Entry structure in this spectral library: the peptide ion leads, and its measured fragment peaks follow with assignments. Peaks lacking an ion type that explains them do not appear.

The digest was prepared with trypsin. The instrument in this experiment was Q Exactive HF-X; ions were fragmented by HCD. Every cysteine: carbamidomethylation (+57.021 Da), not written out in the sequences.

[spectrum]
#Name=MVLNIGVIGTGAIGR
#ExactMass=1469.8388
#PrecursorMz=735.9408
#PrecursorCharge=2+
104.055,67 (M immonium)
200.142,126 (internal LN-CO)
203.124,351 (a2)
228.138,281 (internal LN)
231.120,401 (b2)
232.144,68 (y2)
341.223,118 (internal LNI)
344.205,115 (b3)
458.249,229 (b4)
473.290,59 (y5)
571.337,105 (b5)
574.340,70 (y6)
631.361,410 (y7)
727.424,60 (b7)
744.446,421 (y8)
843.512,130 (y9)
900.538,1000 (y10)
1013.623,173 (y11)
1127.668,194 (y12)
1240.757,101 (y13)
Conf.: very strong

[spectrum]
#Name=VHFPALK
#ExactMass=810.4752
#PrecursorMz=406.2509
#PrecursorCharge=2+
110.073,261 (H immonium)
120.083,1000 (F immonium)
129.104,282 (y1-H2O)
130.088,194 (y1-NH3)
147.115,294 (y1)
209.143,84 (a2)
237.138,247 (b2)
285.138,62 (internal HF)
356.715,230 (y6(2+))
384.209,81 (b3)
428.294,103 (y4)
575.363,142 (y5)
Conf.: very strong

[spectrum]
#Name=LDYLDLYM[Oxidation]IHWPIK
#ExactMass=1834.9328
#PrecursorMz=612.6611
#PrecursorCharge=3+
129.104,114 (y1-H2O)
130.088,107 (y1-NH3)
136.078,1000 (Y immonium)
147.115,222 (y1)
201.126,488 (a2)
229.122,490 (b2)
249.163,283 (internal YL-CO)
251.106,177 (internal DY-CO)
260.201,52 (y2)
277.158,87 (internal YL)
279.101,179 (internal DY)
357.254,373 (y3)
392.187,352 (b3)
507.213,68 (internal DYLD)
520.298,63 (y8-CH4SO(2+))
543.337,207 (y4)
552.297,131 (y8(2+))
608.839,91 (y9(2+))
634.358,75 (y10-CH4SO(2+))
666.356,204 (y10(2+))
680.397,114 (y5)
722.897,121 (y11(2+))
772.428,53 (y12-CH4SO(2+))
793.484,107 (y6)
804.426,93 (y12(2+))
861.947,63 (y13(2+))
876.515,72 (y7-CH4SO)
940.527,101 (y7)
1103.585,146 (y8)
1331.695,91 (y10)
Conf.: very strong

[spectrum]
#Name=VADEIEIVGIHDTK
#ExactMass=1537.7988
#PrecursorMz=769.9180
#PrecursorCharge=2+
129.105,263 (y1-H2O)
143.120,307 (a2)
147.115,353 (y1)
171.115,365 (b2)
248.164,290 (y2)
286.144,468 (b3)
316.117,263 (internal ADE)
415.188,591 (b4)
500.254,542 (y4)
670.362,745 (y6)
752.393,428 (b7-H2O)
760.917,436 (precursor-H2O(2+))
882.515,475 (y8)
1011.562,1000 (y9)
1124.646,351 (y10)
Conf.: very strong

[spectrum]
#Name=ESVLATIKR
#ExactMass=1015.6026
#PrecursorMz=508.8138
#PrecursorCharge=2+
102.057,231 (a1)
175.122,657 (y1)
199.074,318 (b2-H2O)
217.085,251 (b2)
298.144,341 (b3-H2O)
316.155,184 (b3)
351.243,194 (y6(2+))
499.813,266 (precursor-H2O(2+))
517.354,487 (y4)
588.391,1000 (y5)
701.476,715 (y6)
Conf.: strong